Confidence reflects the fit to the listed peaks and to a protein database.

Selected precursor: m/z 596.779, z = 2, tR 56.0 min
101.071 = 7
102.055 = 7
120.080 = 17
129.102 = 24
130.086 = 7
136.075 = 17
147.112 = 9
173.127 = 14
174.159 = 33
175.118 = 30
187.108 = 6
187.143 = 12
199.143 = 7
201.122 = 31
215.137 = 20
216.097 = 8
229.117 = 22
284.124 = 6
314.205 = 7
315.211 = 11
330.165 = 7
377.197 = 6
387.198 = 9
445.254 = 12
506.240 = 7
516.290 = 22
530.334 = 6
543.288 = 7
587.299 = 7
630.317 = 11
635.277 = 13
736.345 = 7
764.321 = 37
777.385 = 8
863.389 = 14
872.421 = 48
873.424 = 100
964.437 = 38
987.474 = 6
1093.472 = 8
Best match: VETVEEEMAR
P(correct): 99%
Mods: none
Elemental formula: C48H81N13O20S
Cleavages seen: 8 of 9
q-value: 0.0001
Source protein: Cholera toxin transcriptional activator (toxR, P15795)
Measured neutral mass: 1191.543 Da
Order not fixed by the main ion series: M8-A9
What each peak is: y1 = 175.118, y3 = 377.197, y4 = 506.240, y5 = 635.277, y6 = 764.321, y7 = 863.389, y8 = 964.437, y9 = 1093.472, b2 = 229.117, b3 = 330.165, a2 = 201.122, imm E = 102.055

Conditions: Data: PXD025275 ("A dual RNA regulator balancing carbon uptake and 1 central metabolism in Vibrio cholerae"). This one is from Vibrio cholerae O1 biovar El Tor str. N16961. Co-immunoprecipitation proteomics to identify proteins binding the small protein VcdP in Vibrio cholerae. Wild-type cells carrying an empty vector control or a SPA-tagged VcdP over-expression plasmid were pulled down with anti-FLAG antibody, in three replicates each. The sample: material: cell lysate immunoprecipitate; genotype: wild type with empty vector control; treatment: anti-FLAG pull-down; medium: LB; time: mid-log phase. The digestion used trypsin. Instrument: Q Exactive Plus (fragmentation by HCD).